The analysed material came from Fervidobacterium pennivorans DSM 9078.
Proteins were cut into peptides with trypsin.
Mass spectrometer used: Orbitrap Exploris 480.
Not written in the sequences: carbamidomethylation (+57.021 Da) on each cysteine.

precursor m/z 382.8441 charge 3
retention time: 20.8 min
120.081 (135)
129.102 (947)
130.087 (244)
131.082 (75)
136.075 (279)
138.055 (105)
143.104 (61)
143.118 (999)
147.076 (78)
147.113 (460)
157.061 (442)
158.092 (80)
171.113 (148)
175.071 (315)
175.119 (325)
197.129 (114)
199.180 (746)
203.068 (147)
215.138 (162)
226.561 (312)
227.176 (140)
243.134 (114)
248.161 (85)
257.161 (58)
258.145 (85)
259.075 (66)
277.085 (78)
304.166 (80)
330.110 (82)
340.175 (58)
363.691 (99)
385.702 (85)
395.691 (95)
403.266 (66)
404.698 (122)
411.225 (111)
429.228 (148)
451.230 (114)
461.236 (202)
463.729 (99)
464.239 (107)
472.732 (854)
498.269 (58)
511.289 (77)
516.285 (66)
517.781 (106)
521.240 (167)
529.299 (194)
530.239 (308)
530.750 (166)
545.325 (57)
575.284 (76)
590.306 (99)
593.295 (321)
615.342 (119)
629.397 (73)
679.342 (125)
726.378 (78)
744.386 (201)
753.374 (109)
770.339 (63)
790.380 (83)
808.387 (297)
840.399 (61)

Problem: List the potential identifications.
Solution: SDSSYRFER
Certainty: 0.99

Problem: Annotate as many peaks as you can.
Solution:
175.119,y1 +R
304.166,y2 +E
451.230,y3 +F
385.702,y5^2+ +YR
472.732,y7^2+ +SS
530.239,y8^2+ +D
203.068,b2 +SD
158.092,y1-NH3
590.306,y4-NH3
753.374,y5-NH3
840.399,y6-NH3
463.729,y7-H2O^2+
521.240,y8-H2O^2+
175.071,a2
120.081,F immonium
136.075,Y immonium